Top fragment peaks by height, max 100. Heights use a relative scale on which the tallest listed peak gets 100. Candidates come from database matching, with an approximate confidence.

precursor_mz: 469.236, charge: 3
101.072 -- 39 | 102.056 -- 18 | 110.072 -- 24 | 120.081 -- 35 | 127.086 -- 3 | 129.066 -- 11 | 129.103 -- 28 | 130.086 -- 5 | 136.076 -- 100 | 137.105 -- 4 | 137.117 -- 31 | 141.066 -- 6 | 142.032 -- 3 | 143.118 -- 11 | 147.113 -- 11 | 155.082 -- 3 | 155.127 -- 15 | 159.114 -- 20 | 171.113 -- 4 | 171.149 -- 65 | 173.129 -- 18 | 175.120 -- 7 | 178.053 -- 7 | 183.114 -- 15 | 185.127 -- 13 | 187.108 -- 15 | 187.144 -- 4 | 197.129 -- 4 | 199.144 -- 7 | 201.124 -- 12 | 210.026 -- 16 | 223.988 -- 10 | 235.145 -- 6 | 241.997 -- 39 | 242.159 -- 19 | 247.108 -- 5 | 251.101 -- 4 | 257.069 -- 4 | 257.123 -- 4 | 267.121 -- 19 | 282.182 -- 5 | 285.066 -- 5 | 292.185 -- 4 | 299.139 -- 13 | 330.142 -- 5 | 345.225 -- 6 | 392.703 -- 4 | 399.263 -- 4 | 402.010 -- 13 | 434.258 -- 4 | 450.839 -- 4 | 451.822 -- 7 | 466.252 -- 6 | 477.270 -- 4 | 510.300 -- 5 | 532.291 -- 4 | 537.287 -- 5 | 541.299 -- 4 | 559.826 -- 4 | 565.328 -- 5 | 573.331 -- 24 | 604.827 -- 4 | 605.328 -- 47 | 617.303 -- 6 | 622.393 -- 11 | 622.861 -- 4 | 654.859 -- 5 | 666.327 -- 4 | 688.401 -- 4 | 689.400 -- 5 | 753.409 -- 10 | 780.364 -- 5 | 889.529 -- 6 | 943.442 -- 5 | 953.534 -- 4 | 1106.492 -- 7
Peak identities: 155.127 (y1) | 292.185 (y2) | 466.252 (y4) | 537.287 (y5) | 666.327 (y6) | 780.364 (y7) | 943.442 (y8) | 1106.492 (y9) | 201.124 (b2) | 137.117 (y1-H2O) | 183.114 (b2-H2O) | 282.182 (b3-H2O) | 173.129 (a2) | 102.056 (E immonium) | 110.072 (H immonium) | 136.076 (Y immonium)
Possible identities:
1. ISVYYNEASSHK[Label:13C(6)15N(2)]	almost certain
PTMs: a heavy SILAC label on K12 | Elemental formula: C56[13C]6H92N14[15N]2O21 | Explained intensity: 30% | Measured neutral mass: 1404.686 Da

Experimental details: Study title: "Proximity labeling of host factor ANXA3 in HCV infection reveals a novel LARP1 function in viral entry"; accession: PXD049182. Sample conditions: organism: Homo sapiens; hepatitis C virus; strain: Huh7.5; material: cell lysate streptavidin pull-down; extract: biotinylated proteins, streptavidin enrichment, in-gel trypsin digest. Proteins were proteolysed with trypsin. MS2 spectra: HCD, acquired on Q Exactive.